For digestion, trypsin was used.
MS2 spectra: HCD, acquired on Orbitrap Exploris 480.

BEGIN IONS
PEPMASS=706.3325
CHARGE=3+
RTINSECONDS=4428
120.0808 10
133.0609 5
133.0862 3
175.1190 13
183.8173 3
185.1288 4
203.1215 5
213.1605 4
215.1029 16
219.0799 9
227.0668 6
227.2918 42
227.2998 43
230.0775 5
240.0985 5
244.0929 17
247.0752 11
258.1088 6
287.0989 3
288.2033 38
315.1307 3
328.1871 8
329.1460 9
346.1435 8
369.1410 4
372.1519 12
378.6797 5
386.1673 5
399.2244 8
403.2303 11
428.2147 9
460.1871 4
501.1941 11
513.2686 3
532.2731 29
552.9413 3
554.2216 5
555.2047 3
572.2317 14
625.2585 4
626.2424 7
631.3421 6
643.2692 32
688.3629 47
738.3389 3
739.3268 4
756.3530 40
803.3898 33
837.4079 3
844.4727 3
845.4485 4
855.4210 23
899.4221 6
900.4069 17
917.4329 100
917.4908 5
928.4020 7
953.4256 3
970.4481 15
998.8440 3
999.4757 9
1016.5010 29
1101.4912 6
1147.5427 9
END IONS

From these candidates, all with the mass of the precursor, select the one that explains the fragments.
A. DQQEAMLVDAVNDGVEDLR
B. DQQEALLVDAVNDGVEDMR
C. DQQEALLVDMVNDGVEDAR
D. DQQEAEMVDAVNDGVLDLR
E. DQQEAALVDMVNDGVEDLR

E (DQQEAALVDMVNDGVEDLR).

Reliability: 0.99
What each peak is: y1 (175.12), y2 (288.20), y3 (403.23), y4 (532.27), y5 (631.34), y6 (688.36), y7 (803.39), y8 (917.43), y9 (1016.50), y10 (1147.54), b2 (244.09), b3 (372.15), b4 (501.19), b5 (572.23), b6 (643.27), b7 (756.35), b8 (855.42), b9 (970.45), b10 (1101.49), y8-H2O (899.42), y8-NH3 (900.41), y9-NH3 (999.48), b2-NH3 (227.07), b5-H2O (554.22), b5-NH3 (555.20), b6-H2O (625.26), b6-NH3 (626.24), b7-H2O (738.34), b7-NH3 (739.33), b8-H2O (837.41), b9-NH3 (953.43), internal AL (185.13), internal LV (213.16), internal VD (215.10), internal DM-CO (219.08), internal ND (230.08), internal QE-H2O (240.10), internal DM (247.08), internal QE (258.11), internal NDG (287.10), internal LVD (328.19), internal QEA (329.15), internal VDM (346.14), internal QQE (386.17), internal ALVD (399.22), internal DMVN (460.19)